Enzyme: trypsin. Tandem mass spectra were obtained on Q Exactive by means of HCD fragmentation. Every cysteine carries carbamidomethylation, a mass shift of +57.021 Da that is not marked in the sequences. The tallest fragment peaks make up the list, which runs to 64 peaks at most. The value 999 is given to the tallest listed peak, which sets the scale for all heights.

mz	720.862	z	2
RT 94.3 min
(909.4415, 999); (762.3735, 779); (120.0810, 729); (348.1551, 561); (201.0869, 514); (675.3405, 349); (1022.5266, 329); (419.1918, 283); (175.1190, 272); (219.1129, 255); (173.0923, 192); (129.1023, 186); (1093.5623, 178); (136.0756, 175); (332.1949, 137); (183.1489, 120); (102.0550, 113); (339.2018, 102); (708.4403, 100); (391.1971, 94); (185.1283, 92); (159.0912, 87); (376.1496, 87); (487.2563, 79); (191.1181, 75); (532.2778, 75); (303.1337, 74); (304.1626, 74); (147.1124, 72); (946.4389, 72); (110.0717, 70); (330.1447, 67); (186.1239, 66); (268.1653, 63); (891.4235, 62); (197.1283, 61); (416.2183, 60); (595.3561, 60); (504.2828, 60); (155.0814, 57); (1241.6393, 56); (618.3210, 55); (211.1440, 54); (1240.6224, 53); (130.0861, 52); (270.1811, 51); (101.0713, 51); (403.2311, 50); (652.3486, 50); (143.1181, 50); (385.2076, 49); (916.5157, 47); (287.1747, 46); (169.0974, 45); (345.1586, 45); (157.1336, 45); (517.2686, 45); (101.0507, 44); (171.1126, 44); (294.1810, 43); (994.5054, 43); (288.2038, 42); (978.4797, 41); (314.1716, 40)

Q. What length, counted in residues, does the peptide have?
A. Peptide length = 13 residues.

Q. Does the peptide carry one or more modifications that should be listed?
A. No, none.

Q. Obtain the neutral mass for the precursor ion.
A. Mass (neutral) 1439.709 Da, computed as (m/z − 1.00728) × 2.

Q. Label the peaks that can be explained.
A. [(175.1190, "y1 +R"), (304.1626, "y2 +E"), (403.2311, "y3 +V"), (517.2686, "y4 +N"), (618.3210, "y5 +T"), (675.3405, "y6 +G"), (762.3735, "y7 +S"), (909.4415, "y8 +F"), (1022.5266, "y9 +L"), (1093.5623, "y10 +A"), (1240.6224, "y11 +F"), (201.0869, "b2 +AE"), (348.1551, "b3 +F"), (419.1918, "b4 +A"), (532.2778, "b5 +L"), (891.4235, "y8-H2O"), (330.1447, "b3-H2O"), (173.0923, "a2"), (391.1971, "a4"), (504.2828, "a5"), (157.1336, "internal AL-CO"), (185.1283, "internal AL"), (191.1181, "internal FA-CO"), (219.1129, "internal FA"), (332.1949, "internal FAL"), (102.0550, "imm. E"), (120.0810, "imm. F")]

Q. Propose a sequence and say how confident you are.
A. AEFALFSGTNVER (very high)